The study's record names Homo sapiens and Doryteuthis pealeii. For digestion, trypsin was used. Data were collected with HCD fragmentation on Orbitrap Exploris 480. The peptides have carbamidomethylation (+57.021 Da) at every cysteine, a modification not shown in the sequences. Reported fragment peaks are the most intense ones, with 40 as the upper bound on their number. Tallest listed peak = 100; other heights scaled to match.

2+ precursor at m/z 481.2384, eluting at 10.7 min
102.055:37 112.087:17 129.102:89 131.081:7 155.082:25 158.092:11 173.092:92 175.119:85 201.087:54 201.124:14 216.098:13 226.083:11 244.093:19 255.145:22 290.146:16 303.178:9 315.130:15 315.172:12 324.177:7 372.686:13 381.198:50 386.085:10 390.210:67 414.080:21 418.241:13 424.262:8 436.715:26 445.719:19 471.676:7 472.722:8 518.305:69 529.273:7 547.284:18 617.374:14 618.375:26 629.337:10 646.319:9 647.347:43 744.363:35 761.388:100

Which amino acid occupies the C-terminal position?
That is arginine (R).

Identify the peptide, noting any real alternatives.
1. AENEKSQR	99%

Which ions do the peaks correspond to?
y6+ (761.388) | a2+ (173.092) | y1+ (175.119) | y4+ (518.305) | y3+ (390.210) | b2+ (201.087) | y6++ (381.198) | y5+ (647.347) | imm. E (102.055) | y6-NH3+ (744.363) | y7-H2O++ (436.715) | internal EN (244.093) | y7++ (445.719) | imm. R-NH3 (112.087) | b3+ (315.130) | internal SQ (216.098) | y6-NH3++ (372.686) | y5-H2O++ (315.172) | y1-NH3+ (158.092) | internal EN-H2O (226.083) | y5-H2O+ (629.337) | y2+ (303.178) | parent-NH3++ (472.722) | y5++ (324.177)

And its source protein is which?
Non-muscle myosin II heavy chain (Q8SWQ7, Doryteuthis pealeii), residues 1470 to 1477.

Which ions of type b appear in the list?
b2 and b3.